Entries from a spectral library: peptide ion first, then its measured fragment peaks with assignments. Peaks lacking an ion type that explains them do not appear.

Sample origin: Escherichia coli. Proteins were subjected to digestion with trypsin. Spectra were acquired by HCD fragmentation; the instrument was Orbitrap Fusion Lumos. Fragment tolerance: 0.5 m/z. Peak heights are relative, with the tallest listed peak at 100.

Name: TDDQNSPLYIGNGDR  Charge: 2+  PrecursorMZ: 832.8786
[
136.17 | 77 "Y immonium"
175.23 | 71 "y1"
217.12 | 39 "b2"
330.14 | 29 "y3-NH3"
332.16 | 24 "b3"
347.26 | 24 "y3"
461.23 | 17 "y4"
501.24 | 17 "y5-NH3"
518.22 | 80 "y5"
519.22 | 30 "y5 iso1"
631.27 | 56 "y6"
632.36 | 21 "y6 iso1"
794.34 | 35 "y7"
1004.50 | 100 "y9"
1005.48 | 69 "y9 iso1"
1091.48 | 28 "y10"
1205.53 | 18 "y11"
]
Confidence: almost certain

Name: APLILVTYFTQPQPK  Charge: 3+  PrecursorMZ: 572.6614
[
120.29 | 88 "F immonium"
136.34 | 100 "Y immonium"
169.33 | 32 "b2"
226.32 | 44 "y2-H2O"
244.35 | 71 "y2"
282.38 | 24 "b3"
367.40 | 19 "a4"
395.34 | 27 "b4"
469.38 | 69 "y4"
470.33 | 23 "y4 iso1"
508.43 | 25 "b5"
555.31 | 33 "y9^2"
580.37 | 25 "y5-NH3"
698.36 | 34 "y6"
845.43 | 18 "y7"
]
Confidence: almost certain